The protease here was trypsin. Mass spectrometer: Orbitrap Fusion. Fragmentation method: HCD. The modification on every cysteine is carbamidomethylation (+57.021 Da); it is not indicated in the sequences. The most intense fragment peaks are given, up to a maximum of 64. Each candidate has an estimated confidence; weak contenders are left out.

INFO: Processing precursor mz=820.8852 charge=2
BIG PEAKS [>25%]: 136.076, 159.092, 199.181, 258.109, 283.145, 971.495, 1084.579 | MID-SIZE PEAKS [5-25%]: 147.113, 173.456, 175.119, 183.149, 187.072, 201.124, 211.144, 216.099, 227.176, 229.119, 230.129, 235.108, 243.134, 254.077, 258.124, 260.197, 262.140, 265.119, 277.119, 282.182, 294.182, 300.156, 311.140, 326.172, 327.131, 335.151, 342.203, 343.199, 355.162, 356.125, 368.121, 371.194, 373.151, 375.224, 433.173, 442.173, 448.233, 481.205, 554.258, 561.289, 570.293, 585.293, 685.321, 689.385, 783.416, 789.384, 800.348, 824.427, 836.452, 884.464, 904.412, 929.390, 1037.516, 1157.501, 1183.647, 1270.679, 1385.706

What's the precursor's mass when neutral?
Using (m/z − 1.00728) × 2, the mass is 1639.756 Da.

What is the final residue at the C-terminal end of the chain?
Residue: lysine (K).

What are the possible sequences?
AGELIDIEN[Deamidated]DFEFK
Probability correct: 99%
Next best: n/a

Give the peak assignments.
| m/z | ion |
|---|---|
| 147.113 | y1 |
| 294.182 | y2 |
| 570.293 | y4 |
| 685.321 | y5 |
| 800.348 | y6 |
| 929.390 | y7 |
| 1157.501 | y9 |
| 258.109 | b3 |
| 371.194 | b4 |
| 343.199 | a4 |

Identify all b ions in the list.
b3 and b4.